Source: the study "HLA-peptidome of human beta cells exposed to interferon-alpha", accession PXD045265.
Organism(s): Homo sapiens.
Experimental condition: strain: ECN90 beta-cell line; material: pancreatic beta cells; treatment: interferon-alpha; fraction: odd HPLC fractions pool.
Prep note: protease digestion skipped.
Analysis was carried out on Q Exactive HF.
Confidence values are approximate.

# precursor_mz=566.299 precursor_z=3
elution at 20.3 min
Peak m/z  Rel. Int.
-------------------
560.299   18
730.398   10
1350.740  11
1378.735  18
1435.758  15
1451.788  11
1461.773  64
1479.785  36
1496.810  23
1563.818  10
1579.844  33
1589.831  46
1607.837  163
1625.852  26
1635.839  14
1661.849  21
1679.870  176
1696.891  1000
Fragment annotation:
730.398  b6
1378.735  b12
1479.785  b13
1607.837  b14
1461.773  b13-H2O
1589.831  b14-H2O
1350.740  a12
1451.788  a13
1579.844  a14
560.299  precursor-H2O+++
1696.891  precursor
Peptide: RRKSSDRKGGSYTQA
ID confidence: 90%
Runners-up: none
Formula: C68H117N27O24
Theoretical neutral mass: 1695.8765 Da
Explained intensity: 83%
Bonds covered: 4 of 14
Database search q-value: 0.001
From protein: HLA class I histocompatibility antigen, A alpha chain (HLA-A, P04439)
Position in protein: 333-347
Stretches of unproven order: R1-D6, R7-Y12